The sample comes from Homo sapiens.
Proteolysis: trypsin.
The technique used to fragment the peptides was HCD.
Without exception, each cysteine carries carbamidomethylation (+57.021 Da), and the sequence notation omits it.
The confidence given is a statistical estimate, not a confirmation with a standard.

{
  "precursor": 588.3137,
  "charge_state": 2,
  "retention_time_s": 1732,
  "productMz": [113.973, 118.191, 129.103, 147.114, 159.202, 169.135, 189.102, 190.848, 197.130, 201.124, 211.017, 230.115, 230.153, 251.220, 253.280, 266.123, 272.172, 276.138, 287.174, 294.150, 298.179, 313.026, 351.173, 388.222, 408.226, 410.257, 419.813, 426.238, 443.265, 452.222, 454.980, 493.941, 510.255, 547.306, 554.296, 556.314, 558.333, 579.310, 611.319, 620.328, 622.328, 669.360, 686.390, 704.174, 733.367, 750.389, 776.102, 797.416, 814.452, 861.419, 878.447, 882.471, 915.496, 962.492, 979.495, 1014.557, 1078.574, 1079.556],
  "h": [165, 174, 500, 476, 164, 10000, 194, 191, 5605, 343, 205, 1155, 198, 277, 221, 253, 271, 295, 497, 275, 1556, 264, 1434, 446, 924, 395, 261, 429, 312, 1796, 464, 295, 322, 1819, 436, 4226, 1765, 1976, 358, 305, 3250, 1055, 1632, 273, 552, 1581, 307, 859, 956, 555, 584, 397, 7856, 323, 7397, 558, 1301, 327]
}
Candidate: PVTQQGLTGM[Oxidation]K 0.99
Mods: oxidation on M10
Precursor error: +9.6 ppm
Intensity explained: 86%
Backbone bonds with an ion: 10 of 10
Source protein: Intraflagellar transport protein 74 homolog (IFT74, Q96LB3)
Location: 71-81
Organism: Homo sapiens
Order not shown by the fragments: none
Peak identities: 129.103 [y1-H2O] | 147.114 [y1] | 169.135 [a2] | 197.130 [b2] | 201.124 [int(VT)] | 230.115 [int(TQ)] | 230.153 [y2-CH4SO] | 276.138 [y2-H2O] | 287.174 [y3-CH4SO] | 294.150 [y2] | 298.179 [b3] | 351.173 [y3] | 388.222 [y4-CH4SO] | 408.226 [b4-H2O] | 426.238 [b4] | 452.222 [y4] | 554.296 [b5] | 556.314 [precursor-CH4SO^2] | 558.333 [y6-CH4SO] | 579.310 [precursor-H2O^2] | 611.319 [b6] | 622.328 [y6] | 686.390 [y7-CH4SO] | 733.367 [y7-NH3] | 750.389 [y7] | 814.452 [y8-CH4SO] | 861.419 [y8-NH3] | 878.447 [y8] | 882.471 [b9] | 915.496 [y9-CH4SO] | 979.495 [y9] | 1078.574 [y10]